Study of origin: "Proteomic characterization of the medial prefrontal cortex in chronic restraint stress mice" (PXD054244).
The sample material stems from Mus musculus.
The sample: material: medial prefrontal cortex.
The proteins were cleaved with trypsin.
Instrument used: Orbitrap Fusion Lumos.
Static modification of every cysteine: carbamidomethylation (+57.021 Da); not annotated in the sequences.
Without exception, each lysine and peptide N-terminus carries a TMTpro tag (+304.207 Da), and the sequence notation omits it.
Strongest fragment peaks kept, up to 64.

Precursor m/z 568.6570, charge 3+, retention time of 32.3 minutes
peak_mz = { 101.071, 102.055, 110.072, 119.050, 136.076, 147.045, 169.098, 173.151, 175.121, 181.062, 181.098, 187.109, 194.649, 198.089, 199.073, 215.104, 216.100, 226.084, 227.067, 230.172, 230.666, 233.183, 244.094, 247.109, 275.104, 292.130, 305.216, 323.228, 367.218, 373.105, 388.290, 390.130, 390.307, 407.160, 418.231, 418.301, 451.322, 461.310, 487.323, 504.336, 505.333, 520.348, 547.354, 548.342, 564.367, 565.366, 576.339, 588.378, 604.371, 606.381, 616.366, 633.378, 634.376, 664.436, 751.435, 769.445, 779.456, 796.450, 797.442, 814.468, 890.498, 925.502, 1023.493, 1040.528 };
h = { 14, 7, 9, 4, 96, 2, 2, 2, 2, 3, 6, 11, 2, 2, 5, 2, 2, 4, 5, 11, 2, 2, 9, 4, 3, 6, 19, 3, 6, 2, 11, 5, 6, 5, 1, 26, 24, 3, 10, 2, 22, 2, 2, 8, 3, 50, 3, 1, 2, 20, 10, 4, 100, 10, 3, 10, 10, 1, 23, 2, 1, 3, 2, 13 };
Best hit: LSEYQDVNK 99%
PTMs: only the fixed ones; Molecular formula: C63[13C]14H124N14[15N]4O24; Mass error: +6.1 ppm; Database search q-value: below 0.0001; Protein's organism: Mus musculus; Neutral mass: 1702.949 Da; Order not shown by the fragments: none
Peak assignments: {"101.07": "imm. Q", "102.06": "imm. E", "136.08": "imm. Y", "187.11": "internal DV-CO", "215.10": "internal DV", "216.10": "internal QD-CO", "244.09": "internal QD", "292.13": "internal YQ", "305.22": "intact tag", "390.31": "a1", "407.16": "internal YQD", "418.30": "b1", "451.32": "y1", "487.32": "b2-H2O", "505.33": "b2", "547.35": "y2-H2O", "548.34": "y2-NH3", "565.37": "y2", "606.38": "a3", "616.37": "b3-H2O", "634.38": "b3", "664.44": "y3", "769.45": "a4", "779.46": "y4", "797.44": "b4", "890.50": "y5-NH3", "925.50": "b5", "1023.49": "b6-NH3", "1040.53": "b6"}